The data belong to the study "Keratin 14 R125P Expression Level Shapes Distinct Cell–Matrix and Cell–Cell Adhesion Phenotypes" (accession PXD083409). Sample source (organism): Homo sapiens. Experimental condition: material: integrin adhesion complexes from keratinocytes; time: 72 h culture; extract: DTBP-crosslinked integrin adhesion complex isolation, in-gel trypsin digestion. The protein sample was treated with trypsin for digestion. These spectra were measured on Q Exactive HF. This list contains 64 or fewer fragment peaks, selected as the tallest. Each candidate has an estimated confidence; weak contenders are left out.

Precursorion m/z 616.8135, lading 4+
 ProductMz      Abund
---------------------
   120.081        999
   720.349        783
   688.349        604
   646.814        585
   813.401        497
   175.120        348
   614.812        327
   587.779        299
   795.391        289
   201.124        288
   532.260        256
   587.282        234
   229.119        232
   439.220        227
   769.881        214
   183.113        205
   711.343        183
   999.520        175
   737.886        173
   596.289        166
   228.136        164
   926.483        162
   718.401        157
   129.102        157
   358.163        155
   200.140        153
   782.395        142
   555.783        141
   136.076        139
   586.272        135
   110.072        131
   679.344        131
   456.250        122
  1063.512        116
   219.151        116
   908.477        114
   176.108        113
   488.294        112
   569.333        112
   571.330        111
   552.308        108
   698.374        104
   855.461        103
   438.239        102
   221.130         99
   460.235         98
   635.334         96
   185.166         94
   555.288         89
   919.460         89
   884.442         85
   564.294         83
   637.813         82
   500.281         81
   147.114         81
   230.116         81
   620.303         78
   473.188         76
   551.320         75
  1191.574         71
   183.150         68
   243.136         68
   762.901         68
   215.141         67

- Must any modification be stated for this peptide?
  Yes, it bears oxidation on M17.

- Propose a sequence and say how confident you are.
  QVLDLEDLVFTQGSHFM(ox)ANKR
Conf.: very strong
Close rivals: none in contention

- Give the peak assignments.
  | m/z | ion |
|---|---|
| 110.072 | H immonium |
| 120.081 | F immonium |
| 175.120 | y1 |
| 200.140 | a2 |
| 201.124 | LD-CO internal |
| 215.141 | LE-CO internal |
| 228.136 | b2 |
| 229.119 | LD internal |
| 230.116 | TQ internal |
| 243.136 | LE internal |
| 358.163 | DLE internal |
| 438.239 | b4-H2O |
| 439.220 | b4-NH3 |
| 456.250 | b4 |
| 460.235 | y7²⁺ |
| 473.188 | DLED internal |
| 488.294 | y4 |
| 532.260 | y9²⁺ |
| 551.320 | b5-H2O |
| 552.308 | b5-NH3 |
| 564.294 | y10-CH4SO²⁺ |
| 569.333 | b5 |
| 571.330 | y5-CH4SO |
| 587.282 | y10-H2O²⁺ |
| 587.779 | y10-NH3²⁺ |
| 596.289 | y10²⁺ |
| 614.812 | y11-CH4SO²⁺ |
| 635.334 | y5 |
| 637.813 | y11-H2O²⁺ |
| 646.814 | y11²⁺ |
| 688.349 | y12-CH4SO²⁺ |
| 698.374 | b6 |
| 711.343 | y12-H2O²⁺ |
| 718.401 | y6-CH4SO |
| 720.349 | y12²⁺ |
| 737.886 | y13-CH4SO²⁺ |
| 769.881 | y13²⁺ |
| 782.395 | y6 |
| 795.391 | b7-H2O |
| 813.401 | b7 |
| 855.461 | y7-CH4SO |
| 908.477 | b8-H2O |
| 919.460 | y7 |
| 926.483 | b8 |
| 999.520 | y9-CH4SO |
| 1063.512 | y9 |
| 1191.574 | y10 |

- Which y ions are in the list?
  y1, y4, y5, y6, y7, y9, y10, y11, y12 and y13.